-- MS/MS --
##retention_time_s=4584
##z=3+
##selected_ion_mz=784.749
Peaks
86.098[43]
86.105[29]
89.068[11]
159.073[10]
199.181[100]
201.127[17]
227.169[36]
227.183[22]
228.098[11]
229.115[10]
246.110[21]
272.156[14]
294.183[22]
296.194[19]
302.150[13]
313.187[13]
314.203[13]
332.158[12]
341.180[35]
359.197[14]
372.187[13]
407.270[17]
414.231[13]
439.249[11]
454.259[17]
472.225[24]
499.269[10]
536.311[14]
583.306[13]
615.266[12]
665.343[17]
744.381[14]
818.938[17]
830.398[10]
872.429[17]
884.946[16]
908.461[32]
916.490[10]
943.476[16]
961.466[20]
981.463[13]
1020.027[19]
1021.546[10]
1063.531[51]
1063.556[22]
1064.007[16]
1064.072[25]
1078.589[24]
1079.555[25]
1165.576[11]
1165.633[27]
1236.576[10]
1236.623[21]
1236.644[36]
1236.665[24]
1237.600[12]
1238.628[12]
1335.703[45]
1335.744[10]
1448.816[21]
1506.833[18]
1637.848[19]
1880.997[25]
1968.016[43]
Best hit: LISASLMMGLVASGIKDEELFK
Posterior probability: 0.99
Mods: none | Share of listed intensity explained: 48% | Bond coverage: 16 of 21 | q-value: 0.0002 | Residues whose order the peaks leave open: L6-M7, M8-G9, K16-D17, F21-K22
Matched peaks: 294.183: y2 | 407.270: y3 | 536.311: y4 | 665.343: y5 | 908.461: y7 | 1021.546: y8 | 1078.589: y9 | 1165.633: y10 | 583.306: y10^2+ | 1236.644: y11 | 1335.703: y12 | 1448.816: y13 | 818.938: y15^2+ | 1880.997: y17 | 1968.016: y18 | 1020.027: y19^2+ | 1063.556: y20^2+ | 314.203: b3 | 296.194: b3-H2O | 454.259: b5-H2O | 199.181: a2 | 228.098: int. SAS-H2O | 246.110: int. SAS | 86.098: immonium L/I

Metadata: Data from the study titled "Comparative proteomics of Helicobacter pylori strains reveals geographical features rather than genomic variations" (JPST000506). Sample details: organism: Helicobacter pylori. enzyme=trypsin.